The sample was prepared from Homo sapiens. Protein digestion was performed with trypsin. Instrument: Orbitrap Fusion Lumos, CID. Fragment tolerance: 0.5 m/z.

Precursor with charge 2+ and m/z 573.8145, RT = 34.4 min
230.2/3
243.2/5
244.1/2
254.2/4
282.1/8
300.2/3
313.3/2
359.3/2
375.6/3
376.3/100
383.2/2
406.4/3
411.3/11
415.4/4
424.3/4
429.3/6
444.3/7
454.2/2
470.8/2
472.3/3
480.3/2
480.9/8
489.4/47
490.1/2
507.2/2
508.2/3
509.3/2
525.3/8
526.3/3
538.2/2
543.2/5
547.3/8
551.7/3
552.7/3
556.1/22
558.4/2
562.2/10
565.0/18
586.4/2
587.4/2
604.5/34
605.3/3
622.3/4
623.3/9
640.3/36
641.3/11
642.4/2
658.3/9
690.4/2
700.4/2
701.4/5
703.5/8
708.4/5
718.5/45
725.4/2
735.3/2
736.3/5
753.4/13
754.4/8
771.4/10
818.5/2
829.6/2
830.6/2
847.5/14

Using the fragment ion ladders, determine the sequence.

The uncharged mass of the precursor at m/z 573.8145 (2+) is 1145.614 Da.

y fragments, read from the C-terminus, starting with one water and one proton (19.018):
y1 376.3: +357.3 = K(+229.16)
y2 489.4: +113.1 = L/I
y3 604.5: +115.1 = D
y4 718.5: +114.0 = N
y5 847.5: +129.0 = E
Last y -> MH+ (whole peptide): 299.1 = possibly L/I + W

Start at 1.007 (a proton) and follow the b series from the N-terminus:
b(n) 300.2: +299.2 = possibly L/I + W
b(n) 429.3: +129.1 = E
b(n) 543.2: +113.9 = N
b(n) 658.3: +115.1 = D
b(n) 771.4: +113.1 = L/I
Mass difference, last b ion to MH+ minus H2O: 357.2 = K(+229.16)

These singly charged ions give only part of the sequence: {299.2}ENDLK(tmt). Leu and Ile weigh the same, so both are written L.

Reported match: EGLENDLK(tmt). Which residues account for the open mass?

299.2 Da is EGL, whose residues add up to 299.148.
The whole peptide comes to 1145.613 Da, against 1145.614 measured.

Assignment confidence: 99%
Ion assignments: 282.1 is b3-H2O, 300.2 is b3, 359.3 is y1-NH3, 376.3 is y1, 411.3 is b4-H2O, 424.3 is y5(2+), 429.3 is b4, 480.9 is y6(2+), 489.4 is y2, 525.3 is b5-H2O, 543.2 is b5, 565.0 is parent-H2O(2+), 586.4 is y3-H2O, 604.5 is y3, 605.3 is y3 13C, 640.3 is b6-H2O, 658.3 is b6, 700.4 is y4-H2O, 701.4 is y4-NH3, 718.5 is y4, 753.4 is b7-H2O, 771.4 is b7, 847.5 is y5